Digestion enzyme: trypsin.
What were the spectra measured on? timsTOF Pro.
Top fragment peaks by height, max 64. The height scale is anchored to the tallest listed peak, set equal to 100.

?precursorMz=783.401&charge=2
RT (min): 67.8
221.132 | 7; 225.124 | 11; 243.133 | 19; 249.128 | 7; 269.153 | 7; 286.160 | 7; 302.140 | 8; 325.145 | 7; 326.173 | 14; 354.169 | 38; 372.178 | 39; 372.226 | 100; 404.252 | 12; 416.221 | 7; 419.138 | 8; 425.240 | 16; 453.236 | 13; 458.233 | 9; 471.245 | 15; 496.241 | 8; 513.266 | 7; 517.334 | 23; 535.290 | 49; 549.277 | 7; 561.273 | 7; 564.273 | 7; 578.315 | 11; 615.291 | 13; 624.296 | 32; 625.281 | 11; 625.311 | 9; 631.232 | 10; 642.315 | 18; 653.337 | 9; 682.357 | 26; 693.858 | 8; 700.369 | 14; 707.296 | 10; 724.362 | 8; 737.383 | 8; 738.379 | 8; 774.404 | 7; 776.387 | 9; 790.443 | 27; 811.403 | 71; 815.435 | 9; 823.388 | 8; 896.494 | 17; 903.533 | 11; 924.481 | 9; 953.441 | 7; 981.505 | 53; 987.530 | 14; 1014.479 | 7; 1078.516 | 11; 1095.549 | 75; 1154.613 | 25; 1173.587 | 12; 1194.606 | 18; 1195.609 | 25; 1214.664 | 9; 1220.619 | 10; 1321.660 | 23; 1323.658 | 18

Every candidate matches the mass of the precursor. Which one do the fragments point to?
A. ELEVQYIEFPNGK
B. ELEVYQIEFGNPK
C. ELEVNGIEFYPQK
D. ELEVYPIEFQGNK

Best fit: C

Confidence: high
Matched peaks: 225.12 -> b2-H2O; 243.13 -> b2; 354.17 -> b3-H2O; 372.18 -> b3; 372.23 -> y3; 453.24 -> b4-H2O; 471.25 -> b4; 535.29 -> y4; 624.30 -> b6-H2O; 625.28 -> b6-NH3; 642.32 -> b6; 653.34 -> y11-H2O++; 682.36 -> y5; 737.38 -> b7-H2O; 738.38 -> b7-NH3; 774.40 -> parent-H2O++; 811.40 -> y6; 924.48 -> y7; 981.51 -> y8; 1014.48 -> b9-NH3; 1078.52 -> y9-NH3; 1095.55 -> y9; 1194.61 -> y10; 1195.61 -> y10 M+1; 1323.66 -> y11